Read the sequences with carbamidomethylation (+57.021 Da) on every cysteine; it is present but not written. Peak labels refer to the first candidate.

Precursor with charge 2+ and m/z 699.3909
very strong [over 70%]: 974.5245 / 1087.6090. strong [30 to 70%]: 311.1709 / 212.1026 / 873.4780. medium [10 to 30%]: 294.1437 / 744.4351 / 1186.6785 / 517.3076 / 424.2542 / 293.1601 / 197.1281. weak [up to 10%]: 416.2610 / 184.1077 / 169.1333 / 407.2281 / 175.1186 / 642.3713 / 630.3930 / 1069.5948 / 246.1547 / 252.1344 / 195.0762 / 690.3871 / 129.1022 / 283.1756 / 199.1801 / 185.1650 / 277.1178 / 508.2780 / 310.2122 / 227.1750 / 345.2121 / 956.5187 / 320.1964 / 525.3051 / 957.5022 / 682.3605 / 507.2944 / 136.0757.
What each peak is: y(1) = 175.1186 | y(2) = 246.1547 | y(4) = 416.2610 | y(5) = 517.3076 | y(6) = 630.3930 | y(7) = 744.4351 | y(8) = 873.4780 | y(9) = 974.5245 | y(10) = 1087.6090 | y(11) = 1186.6785 | y(12)^2+ = 642.3713 | b(2) = 212.1026 | b(3) = 311.1709 | b(4) = 424.2542 | b(5) = 525.3051 | y(9)-H2O = 956.5187 | y(9)-NH3 = 957.5022 | y(10)-H2O = 1069.5948 | b(2)-NH3 = 195.0762 | b(3)-H2O = 293.1601 | b(3)-NH3 = 294.1437 | b(4)-NH3 = 407.2281 | b(5)-H2O = 507.2944 | b(5)-NH3 = 508.2780 | a(2) = 184.1077 | a(3) = 283.1756 | p-H2O^2+ = 690.3871 | internal PV-CO = 169.1333 | internal PV = 197.1281 | internal PVL = 310.2122
Candidates, best first:
1. NPVLTENLTGLAR (confidence 0.99)
Modifications: none
Molecular formula: C60H104N18O20
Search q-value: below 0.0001
Neutral mass: 1396.767 Da

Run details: The digestion used trypsin. The fragmentation method was HCD, and the measurements were made on Orbitrap Exploris 480.